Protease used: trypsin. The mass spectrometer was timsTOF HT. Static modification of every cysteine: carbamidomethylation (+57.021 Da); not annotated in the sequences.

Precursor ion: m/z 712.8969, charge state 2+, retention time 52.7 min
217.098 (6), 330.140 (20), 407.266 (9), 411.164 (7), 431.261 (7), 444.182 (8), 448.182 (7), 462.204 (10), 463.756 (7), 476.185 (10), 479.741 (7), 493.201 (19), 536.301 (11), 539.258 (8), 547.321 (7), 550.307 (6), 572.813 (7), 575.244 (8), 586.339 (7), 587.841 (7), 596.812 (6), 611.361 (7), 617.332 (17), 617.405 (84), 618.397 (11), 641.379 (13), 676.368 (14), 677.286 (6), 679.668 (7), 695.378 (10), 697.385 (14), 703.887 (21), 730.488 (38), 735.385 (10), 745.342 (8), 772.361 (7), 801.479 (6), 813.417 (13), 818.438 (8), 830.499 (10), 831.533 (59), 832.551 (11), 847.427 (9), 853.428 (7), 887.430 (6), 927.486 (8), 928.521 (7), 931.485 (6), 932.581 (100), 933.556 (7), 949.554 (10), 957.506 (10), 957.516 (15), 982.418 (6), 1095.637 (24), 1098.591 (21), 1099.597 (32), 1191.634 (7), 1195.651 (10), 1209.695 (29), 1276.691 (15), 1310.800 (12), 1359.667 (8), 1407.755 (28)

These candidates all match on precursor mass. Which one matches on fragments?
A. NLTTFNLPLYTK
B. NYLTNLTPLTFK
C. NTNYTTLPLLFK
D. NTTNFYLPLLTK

NTNYTTLPLLFK (C). Matched b and y ions stand at 0 for A, 1 for B, 9 for C and 1 for D.

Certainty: 0.99
Assignments: 407.27 = y(3)+, 617.41 = y(5)+, 730.49 = y(6)+, 831.53 = y(7)+, 932.58 = y(8)+, 1095.64 = y(9)+, 1209.70 = y(10)+, 330.14 = b(3)+, 493.20 = b(4)+, 476.19 = b(4)-NH3+, 677.29 = b(6)-H2O+, 887.43 = b(8)-H2O+, 703.89 = prec-H2O++